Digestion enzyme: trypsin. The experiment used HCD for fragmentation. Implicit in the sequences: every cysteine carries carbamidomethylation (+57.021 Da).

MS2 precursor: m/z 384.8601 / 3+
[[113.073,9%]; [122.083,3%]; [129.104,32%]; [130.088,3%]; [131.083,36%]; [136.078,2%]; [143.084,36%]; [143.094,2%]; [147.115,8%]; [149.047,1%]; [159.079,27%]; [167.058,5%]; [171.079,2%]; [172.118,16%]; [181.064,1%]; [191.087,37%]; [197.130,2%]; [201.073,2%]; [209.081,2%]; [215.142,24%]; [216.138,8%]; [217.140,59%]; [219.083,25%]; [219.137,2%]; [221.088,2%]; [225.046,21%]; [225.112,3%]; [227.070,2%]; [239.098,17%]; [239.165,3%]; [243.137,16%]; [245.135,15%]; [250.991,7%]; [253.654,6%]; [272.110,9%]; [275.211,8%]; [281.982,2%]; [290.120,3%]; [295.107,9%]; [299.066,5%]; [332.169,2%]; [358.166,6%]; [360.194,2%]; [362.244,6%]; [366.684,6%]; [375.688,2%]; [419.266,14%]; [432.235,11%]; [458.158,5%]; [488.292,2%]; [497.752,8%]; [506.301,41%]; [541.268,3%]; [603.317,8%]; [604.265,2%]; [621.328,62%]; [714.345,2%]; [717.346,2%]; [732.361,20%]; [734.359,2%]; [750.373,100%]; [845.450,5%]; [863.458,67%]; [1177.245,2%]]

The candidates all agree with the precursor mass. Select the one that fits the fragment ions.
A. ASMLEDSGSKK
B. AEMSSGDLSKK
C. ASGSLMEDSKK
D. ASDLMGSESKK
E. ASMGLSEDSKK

(A)

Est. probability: 0.99
Ion assignments: y1-H2O (129.104) | y1-NH3 (130.088) | a2 (131.083) | y1 (147.115) | b2 (159.079) | internal SM-CO (191.087) | internal SM-H2O (201.073) | internal LE-CO (215.142) | internal SK (216.138) | internal ML-CO (217.140) | internal SM (219.083) | internal LE (243.137) | internal ML (245.135) | y5^2+ (253.654) | b3-H2O (272.110) | y2 (275.211) | b3 (290.120) | y9^3+ (332.169) | internal LED (358.166) | internal SGSK (360.194) | y3 (362.244) | y7-H2O^2+ (366.684) | y7^2+ (375.688) | y4 (419.266) | y8^2+ (432.235) | y5-H2O (488.292) | y9^2+ (497.752) | y5 (506.301) | y10^2+ (541.268) | y6-H2O (603.317) | y6 (621.328) | y7-H2O (732.361) | y7 (750.373) | y8-H2O (845.450) | y8 (863.458)